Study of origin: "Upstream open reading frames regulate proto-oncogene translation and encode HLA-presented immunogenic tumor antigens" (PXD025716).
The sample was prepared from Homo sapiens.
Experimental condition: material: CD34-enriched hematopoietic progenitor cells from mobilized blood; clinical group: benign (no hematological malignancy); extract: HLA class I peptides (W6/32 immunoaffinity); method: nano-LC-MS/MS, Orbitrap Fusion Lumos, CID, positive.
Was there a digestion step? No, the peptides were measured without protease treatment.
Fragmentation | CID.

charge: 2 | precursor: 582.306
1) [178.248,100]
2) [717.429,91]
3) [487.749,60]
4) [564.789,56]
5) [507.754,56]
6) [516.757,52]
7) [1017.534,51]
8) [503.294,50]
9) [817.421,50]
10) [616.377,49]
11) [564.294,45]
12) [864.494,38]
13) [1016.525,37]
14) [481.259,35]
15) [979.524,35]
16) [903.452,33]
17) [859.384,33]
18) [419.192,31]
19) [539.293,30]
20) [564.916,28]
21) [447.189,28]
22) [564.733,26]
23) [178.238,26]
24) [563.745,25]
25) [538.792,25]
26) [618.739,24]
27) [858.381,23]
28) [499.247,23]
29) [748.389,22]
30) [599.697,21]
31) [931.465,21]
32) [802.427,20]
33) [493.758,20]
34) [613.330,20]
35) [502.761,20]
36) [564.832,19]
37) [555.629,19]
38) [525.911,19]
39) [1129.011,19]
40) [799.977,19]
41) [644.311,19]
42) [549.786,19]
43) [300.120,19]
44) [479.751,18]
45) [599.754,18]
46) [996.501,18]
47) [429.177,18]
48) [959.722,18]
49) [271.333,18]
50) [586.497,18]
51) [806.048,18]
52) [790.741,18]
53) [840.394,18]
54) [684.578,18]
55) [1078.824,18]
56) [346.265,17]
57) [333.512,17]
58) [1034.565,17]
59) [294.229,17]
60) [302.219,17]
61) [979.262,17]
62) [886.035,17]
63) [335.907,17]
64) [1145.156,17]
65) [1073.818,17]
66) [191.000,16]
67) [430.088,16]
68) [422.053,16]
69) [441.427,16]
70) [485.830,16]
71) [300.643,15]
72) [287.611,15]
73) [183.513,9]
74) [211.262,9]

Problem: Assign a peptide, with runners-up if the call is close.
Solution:
1) SPDFTLRNTL - almost certain

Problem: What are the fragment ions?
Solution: 300.120: b3+ | 419.192: a4+ | 429.177: b4-H2O+ | 447.189: b4+ | 481.259: y8-H2O++ | 503.294: y4+ | 507.754: b9-H2O++ | 516.757: b9++ | 538.792: y9++ | 539.293: y9++ isotope | 616.377: y5+ | 717.429: y6+ | 817.421: b7+ | 864.494: y7+ | 931.465: b8+ | 979.524: y8+

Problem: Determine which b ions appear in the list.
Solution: b3, b4, b7, b8 and b9.